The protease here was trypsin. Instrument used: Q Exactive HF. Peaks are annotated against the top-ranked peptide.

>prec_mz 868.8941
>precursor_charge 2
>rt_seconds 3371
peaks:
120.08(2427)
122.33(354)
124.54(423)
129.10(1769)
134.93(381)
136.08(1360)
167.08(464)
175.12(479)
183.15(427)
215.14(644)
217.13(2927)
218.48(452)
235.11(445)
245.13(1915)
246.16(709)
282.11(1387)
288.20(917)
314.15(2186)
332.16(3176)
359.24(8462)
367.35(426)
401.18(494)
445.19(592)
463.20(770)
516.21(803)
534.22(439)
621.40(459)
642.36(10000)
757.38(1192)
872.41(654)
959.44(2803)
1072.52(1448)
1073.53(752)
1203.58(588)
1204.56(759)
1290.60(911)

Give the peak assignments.
y2 = 246.16; y3 = 359.24; y6 = 642.36; y7 = 757.38; y8 = 872.41; y9 = 959.44; y10 = 1072.52; y11 = 1203.58; y12 = 1290.60; b5 = 534.22; b3-H2O = 282.11; b5-H2O = 516.21; internal PF-CO = 217.13; internal FS = 235.11; internal PF = 245.13; internal SPF-H2O = 314.15; internal SPF = 332.16; internal PFSM = 463.20; F immonium = 120.08

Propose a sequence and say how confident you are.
{"DSPFSMISDDPADIRA": 0.99}

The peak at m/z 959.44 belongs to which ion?
m/z 959.44 represents y9, namely the last 9 residues (SDDPADIRA), charge 1+.

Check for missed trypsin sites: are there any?
1: after R15.